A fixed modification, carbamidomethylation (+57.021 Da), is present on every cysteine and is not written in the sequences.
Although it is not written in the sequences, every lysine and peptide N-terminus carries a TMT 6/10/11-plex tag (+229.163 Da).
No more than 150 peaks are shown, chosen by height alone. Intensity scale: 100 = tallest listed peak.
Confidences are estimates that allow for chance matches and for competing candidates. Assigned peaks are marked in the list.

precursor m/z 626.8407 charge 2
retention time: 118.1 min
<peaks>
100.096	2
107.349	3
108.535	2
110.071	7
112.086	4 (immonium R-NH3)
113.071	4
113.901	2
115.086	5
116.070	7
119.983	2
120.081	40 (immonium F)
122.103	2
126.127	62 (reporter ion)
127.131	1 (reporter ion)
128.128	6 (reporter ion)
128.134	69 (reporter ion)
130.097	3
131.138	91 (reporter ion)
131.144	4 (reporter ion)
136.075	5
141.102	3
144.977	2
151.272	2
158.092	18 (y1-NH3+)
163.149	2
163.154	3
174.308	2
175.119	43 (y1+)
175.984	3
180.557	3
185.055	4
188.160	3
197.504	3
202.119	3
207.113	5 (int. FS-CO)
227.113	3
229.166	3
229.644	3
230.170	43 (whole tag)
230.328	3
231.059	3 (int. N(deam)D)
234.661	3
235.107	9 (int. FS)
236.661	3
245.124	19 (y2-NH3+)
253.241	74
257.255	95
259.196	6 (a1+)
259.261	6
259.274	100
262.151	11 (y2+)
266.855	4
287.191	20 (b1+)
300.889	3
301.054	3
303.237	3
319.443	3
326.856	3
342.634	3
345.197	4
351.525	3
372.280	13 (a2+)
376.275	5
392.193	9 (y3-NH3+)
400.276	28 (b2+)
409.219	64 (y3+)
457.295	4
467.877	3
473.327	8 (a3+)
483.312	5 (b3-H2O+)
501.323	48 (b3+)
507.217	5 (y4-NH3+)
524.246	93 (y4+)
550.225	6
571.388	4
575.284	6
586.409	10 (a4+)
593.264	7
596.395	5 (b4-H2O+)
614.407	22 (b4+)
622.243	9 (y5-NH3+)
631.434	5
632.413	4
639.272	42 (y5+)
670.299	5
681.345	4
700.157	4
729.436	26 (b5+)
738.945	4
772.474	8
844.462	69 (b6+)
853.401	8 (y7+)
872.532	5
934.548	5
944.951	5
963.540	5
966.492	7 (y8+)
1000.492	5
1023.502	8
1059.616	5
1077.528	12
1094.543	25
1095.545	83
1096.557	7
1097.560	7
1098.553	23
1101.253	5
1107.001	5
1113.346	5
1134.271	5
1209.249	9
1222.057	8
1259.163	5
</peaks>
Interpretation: GLTIN(deam)DFSR
How sure: secure, 99%
Formula: C52[13C]4H90N13[15N]O18
Error: +0.5 ppm
Intensity explained: 57%
Bond coverage: 8 of 8
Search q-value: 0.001
From protein: Malate dehydrogenase (MGAL_10B049307, Q3S892)
Protein positions: 302-310
Precursor neutral mass: 1251.667 Da

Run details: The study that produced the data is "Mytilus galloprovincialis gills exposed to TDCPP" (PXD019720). Organism(s): Mytilus galloprovincialis. Experimental condition: run type: fraction series; material: gills; mixed conditions: control, solvent control (acetone) and TDCPP 10 µg/L at 7 and 28 days; extract: high pH reversed-phase peptide fraction; fraction: fraction 4. Digest: trypsin. The instrument was LTQ Orbitrap Elite.